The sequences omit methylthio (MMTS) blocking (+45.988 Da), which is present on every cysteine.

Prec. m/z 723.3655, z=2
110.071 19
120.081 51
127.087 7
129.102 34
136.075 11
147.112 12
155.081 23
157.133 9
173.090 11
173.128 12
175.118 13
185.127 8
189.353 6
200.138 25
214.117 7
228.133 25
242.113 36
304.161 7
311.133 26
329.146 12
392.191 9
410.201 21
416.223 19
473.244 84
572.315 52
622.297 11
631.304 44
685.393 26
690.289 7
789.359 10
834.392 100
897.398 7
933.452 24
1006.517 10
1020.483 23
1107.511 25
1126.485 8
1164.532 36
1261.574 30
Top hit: IAPGSSVCIVGPSGR, 0.99
Mods: only the fixed ones
Error: -0.1 ppm
Bonds covered: 11 of 14
Observed mass: 1444.716 Da
Residues the ladder does not order: I1-A2, P12-G14
Explained peaks: 127.087 = internal PG-CO, 155.081 = internal PG, 157.133 = a_2, 175.118 = y_1, 185.127 = b_2, 242.113 = internal PGS, 329.146 = internal PGSS, 416.223 = y_4, 473.244 = y_5, 572.315 = y_6, 622.297 = y_13-H2O^2+, 631.304 = y_13^2+, 685.393 = y_7, 834.392 = y_8, 933.452 = y_9, 1020.483 = y_10, 1107.511 = y_11, 1164.532 = y_12, 1261.574 = y_13

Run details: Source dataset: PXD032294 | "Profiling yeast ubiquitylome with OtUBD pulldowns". Origin (species): Saccharomyces cerevisiae. Yeast grown in YPD to mid-log phase and lysed by cryogrinding with NEM. Lysate was native or urea-denatured, then pulled down with OtUBD or control resin and eluted with glycine pH 2.5. Proteins were MMTS-alkylated, trypsin-digested and analysed by LC-MS/MS on a Q Exactive. Conditions of this sample: material: whole cell lysate, affinity pulldown eluate; medium: YPD; time: mid-exponential phase. The proteins were cleaved with trypsin. The experiment used Q Exactive as its mass spectrometer.